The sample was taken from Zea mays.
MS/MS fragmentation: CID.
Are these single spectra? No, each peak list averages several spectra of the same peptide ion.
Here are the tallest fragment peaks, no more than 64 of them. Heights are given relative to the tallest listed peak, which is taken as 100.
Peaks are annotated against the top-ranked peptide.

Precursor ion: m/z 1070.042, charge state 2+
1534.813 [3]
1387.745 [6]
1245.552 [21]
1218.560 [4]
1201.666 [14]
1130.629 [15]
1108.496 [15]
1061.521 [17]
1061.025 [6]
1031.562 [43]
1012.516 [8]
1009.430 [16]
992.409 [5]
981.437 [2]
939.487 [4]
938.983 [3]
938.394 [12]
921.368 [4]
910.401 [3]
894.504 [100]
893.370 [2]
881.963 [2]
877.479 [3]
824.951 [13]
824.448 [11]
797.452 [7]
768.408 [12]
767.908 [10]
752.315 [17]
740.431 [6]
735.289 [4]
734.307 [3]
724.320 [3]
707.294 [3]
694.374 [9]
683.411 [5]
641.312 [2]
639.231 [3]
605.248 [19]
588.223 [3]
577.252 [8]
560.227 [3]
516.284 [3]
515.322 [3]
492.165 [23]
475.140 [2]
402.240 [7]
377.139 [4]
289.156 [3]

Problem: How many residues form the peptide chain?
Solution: A total of 19 residues.

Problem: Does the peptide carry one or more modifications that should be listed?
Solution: No reportable modification.

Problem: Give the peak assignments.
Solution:
- y2 +NR, 289.156
- y3 +L, 402.240
- y4 +I, 515.322
- y6 +PA, 683.411
- y7 +G, 740.431
- y8 +G, 797.452
- y9 +P, 894.504
- y10 +H, 1031.562
- y10^2, 516.284
- y11 +V, 1130.629
- y12 +A, 1201.666
- y13 +W, 1387.745
- y13^2, 694.374
- y14 +F, 1534.813
- y14^2, 767.908
- y15^2 +I, 824.448
- y16^2 +D, 881.963
- y17^2 +N, 938.983
- y18^2 +F, 1012.516
- b3 +DFN, 377.139
- b4 +D, 492.165
- b5 +I, 605.248
- b6 +F, 752.315
- b7 +W, 938.394
- b8 +A, 1009.430
- b9 +V, 1108.496
- b10 +H, 1245.552
- y9-NH3, 877.479
- b4-NH3, 475.140
- b5-NH3, 588.223
- b6-H2O, 734.307
- b6-NH3, 735.289
- b7-NH3, 921.368
- b8-NH3, 992.409
- a5, 577.252
- a6, 724.320
- a7, 910.401
- a8, 981.437
- parent-H2O^2, 1061.025
- parent-NH3^2, 1061.521
- y14^2+i, 768.408
- y15^2+i, 824.951
- y17^2+i, 939.487

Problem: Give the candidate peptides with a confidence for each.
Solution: DFNDIFWAVHPGGPAILNR
Confidence: very high, 99%
Alternative assignments: none close